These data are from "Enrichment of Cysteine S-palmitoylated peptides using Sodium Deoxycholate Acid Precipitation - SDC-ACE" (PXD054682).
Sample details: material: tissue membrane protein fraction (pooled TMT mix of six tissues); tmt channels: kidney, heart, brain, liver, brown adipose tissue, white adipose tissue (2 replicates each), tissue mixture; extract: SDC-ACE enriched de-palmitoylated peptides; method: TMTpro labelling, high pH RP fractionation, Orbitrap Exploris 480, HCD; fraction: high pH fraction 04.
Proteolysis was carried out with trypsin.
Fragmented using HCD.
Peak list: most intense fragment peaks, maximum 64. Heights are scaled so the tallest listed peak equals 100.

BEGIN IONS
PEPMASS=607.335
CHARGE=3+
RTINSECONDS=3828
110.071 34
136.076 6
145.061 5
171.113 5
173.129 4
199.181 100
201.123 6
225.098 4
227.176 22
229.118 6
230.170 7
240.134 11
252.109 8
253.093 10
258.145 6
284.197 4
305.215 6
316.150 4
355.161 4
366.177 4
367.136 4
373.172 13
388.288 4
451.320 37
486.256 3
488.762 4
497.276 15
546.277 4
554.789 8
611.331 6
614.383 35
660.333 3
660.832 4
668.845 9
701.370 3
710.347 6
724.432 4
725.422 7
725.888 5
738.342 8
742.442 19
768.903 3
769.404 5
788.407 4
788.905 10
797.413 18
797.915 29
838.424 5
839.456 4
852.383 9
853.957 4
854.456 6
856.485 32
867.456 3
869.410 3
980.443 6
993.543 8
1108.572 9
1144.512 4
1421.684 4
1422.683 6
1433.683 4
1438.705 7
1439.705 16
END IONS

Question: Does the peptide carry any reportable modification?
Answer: Yes, it bears a TMTpro tag on K13.

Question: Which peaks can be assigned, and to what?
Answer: 451.320 (y1) | 614.383 (y2) | 742.442 (y3) | 856.485 (y4) | 993.543 (y5) | 497.276 (y5 2+) | 1108.572 (y6) | 554.789 (y6 2+) | 611.331 (y7 2+) | 668.845 (y8 2+) | 768.903 (y10 2+) | 797.413 (y11 2+) | 853.957 (y12 2+) | 227.176 (b2) | 284.197 (b3) | 724.432 (y3-H2O) | 725.422 (y3-NH3) | 839.456 (y4-NH3) | 488.762 (y5-NH3 2+) | 546.277 (y6-NH3 2+) | 660.333 (y8-NH3 2+) | 788.407 (y11-H2O 2+) | 788.905 (y11-NH3 2+) | 199.181 (a2) | 145.061 (int GS) | 171.113 (int LG) | 173.129 (int SL-CO) | 201.123 (int SL) | 225.098 (int DH-CO) | 229.118 (int LD) | 240.134 (int LGS-H2O) | 252.109 (int HN) | 253.093 (int DH) | 258.145 (int LGS) | 316.150 (int SLD) | 366.177 (int IDH) | 367.136 (int DHN) | 373.172 (int GSLD) | 110.071 (imm(H)) | 136.076 (imm(Y)) | 305.215 (tag ion) | 660.832 (y8-NH3 2+ iso1) | 769.404 (y10 2+ iso1) | 797.915 (y11 2+ iso1) | 854.456 (y12 2+ iso1)

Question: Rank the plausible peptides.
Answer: {"LLGSLDIDHNQYK(tmtpro)": "confident, 99%"}